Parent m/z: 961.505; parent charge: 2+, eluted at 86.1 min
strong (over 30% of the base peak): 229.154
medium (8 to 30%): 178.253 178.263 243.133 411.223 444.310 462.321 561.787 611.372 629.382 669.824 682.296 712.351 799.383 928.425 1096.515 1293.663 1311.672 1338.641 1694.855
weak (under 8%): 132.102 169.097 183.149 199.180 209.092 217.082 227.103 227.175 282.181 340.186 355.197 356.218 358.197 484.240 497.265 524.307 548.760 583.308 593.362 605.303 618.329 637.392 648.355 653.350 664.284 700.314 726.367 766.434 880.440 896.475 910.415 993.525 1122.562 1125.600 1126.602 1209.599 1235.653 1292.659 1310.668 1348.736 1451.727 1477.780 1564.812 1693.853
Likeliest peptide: TDPEKEVEPALELLEPI
Probability correct: 0.99
PTMs: none; Theoretical neutral mass: 1920.9932 Da; Matched intensity: 62%; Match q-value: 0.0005; Protein match: Rab GDP dissociation inhibitor alpha (GDI1, P31150); Location: 360-376; Species: Homo sapiens; Precursor neutral mass: 1920.995 Da
What each peak is: 229.154 y2, 928.425 b8, 669.824 b12++, 1338.641 b12, 712.351 internal PEKEVE, 411.223 internal EPAL, 1096.515 b10, 1694.855 b15 iso1, 243.133 internal LE, 799.383 b7, 1693.853 b15, 605.303 b11++, 132.102 y1, 1209.599 b11, 548.760 b10++, 524.307 internal PALEL, 1451.727 b13, 700.314 b6, 209.092 internal PE-H2O, 340.186 y3-H2O, 637.392 internal PALELL, 355.197 internal PEK, 356.218 internal LEL, 217.082 b2, 1564.812 b14, 583.308 internal PEKEV, 227.103 internal PE, 227.175 internal LL, 282.181 internal PAL, 910.415 b8-H2O, 358.197 y3, 726.367 b13++, 484.240 internal PEKE, 169.097 internal PA, 199.180 internal LL-CO

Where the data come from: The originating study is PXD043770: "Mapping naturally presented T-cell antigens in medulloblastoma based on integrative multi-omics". This sample is of Homo sapiens origin. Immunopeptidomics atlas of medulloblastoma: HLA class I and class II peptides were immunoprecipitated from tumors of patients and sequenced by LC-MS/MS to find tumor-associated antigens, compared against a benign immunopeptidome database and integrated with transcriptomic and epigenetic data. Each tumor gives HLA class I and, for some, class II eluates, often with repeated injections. Conditions of this sample: material: brain tumor tissue; clinical group: medulloblastoma; extract: HLA class II immunoprecipitation (Tü39 and L243). There was no protease digestion in this experiment. Measured on Orbitrap Fusion Lumos (HCD).